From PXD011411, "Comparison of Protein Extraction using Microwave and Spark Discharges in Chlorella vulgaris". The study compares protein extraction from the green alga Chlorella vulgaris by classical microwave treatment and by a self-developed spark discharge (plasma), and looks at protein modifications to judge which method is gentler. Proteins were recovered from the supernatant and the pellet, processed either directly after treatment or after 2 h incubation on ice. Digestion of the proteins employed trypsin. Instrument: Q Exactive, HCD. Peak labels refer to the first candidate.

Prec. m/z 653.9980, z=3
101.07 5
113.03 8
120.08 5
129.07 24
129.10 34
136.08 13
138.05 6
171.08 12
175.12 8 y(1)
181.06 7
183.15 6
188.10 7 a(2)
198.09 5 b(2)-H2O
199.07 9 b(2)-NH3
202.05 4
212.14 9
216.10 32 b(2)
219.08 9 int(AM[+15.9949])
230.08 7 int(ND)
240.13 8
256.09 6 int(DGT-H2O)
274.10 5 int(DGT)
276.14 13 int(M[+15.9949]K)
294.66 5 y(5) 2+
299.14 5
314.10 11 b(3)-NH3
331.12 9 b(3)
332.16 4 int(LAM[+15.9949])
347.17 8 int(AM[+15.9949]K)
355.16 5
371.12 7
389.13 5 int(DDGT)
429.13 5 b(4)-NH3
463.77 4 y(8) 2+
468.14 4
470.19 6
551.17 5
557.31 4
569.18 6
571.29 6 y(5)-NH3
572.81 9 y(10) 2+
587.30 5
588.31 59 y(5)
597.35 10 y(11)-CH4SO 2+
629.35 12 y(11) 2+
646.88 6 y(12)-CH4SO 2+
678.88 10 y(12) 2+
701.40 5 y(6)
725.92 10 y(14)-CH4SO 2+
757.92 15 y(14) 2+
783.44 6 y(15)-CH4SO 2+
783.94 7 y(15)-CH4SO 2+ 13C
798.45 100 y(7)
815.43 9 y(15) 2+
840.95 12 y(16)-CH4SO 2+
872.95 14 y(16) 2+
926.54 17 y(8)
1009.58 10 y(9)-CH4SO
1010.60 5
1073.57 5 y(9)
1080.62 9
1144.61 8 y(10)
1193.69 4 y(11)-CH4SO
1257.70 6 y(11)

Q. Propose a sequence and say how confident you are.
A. TNDDGTVLAM[+15.9949]KPIPTNTR
Chance of being right: 0.99
Next best: none in contention

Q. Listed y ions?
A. y1, y5, y6, y7, y8, y9, y10, y11, y12, y14, y15 and y16.